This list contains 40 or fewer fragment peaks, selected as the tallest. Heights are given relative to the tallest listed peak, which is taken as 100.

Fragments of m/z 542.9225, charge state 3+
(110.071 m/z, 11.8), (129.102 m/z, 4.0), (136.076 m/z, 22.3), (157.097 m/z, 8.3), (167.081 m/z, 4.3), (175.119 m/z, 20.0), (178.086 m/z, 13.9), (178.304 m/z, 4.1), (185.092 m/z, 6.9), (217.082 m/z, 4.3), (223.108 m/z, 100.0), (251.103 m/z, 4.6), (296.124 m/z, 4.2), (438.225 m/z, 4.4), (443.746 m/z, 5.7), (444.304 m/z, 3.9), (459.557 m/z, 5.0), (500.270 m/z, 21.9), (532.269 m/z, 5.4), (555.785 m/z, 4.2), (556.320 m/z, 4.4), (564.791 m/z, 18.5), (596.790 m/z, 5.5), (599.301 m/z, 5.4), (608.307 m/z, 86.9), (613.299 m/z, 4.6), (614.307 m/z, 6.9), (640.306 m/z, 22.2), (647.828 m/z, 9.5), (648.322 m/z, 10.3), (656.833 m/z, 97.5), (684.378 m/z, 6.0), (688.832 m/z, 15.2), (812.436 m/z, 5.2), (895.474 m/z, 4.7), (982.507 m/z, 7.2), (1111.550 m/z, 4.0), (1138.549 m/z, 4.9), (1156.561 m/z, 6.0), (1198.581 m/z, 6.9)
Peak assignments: 175.119 y1 +R, 444.304 y3 +LR, 532.269 y8^2, 596.790 y9^2 +E, 640.306 y10^2 +S, 688.832 y11^2 +P, 459.557 y11^3, 251.103 b2 +SY, 556.320 y4-17, 684.378 y5-17, 812.436 y6-17, 500.270 y8-64^2, 564.791 y9-64^2, 608.307 y10-64^2, 656.833 y11-64^2, 223.108 a2, 136.076 imm(Y)
Possible peptides:
1) SYPSESM(ox)QQELRR	99%
PTMs: oxidation on M7 | Chemical formula: C66H107N21O25S | Calculated monoisotopic mass: 1625.7468 Da | Precursor error: -0.7 ppm | Matched intensity: 75% | Bonds covered: 6 of 12 | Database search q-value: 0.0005 | Source protein: Fructose-bisphosphate aldolase (O3P69_001657, A0AAW0UYP4) | Residues: 6-18 | Species: Scylla paramamosain | Observed mass: 1625.746 Da | Cleavage: one end was not made by the enzyme

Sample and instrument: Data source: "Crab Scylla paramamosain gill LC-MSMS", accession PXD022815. Sample from Scylla paramamosain. The proteins were cleaved with trypsin. Peptides were fragmented with HCD and the spectra were recorded on Orbitrap Fusion Lumos.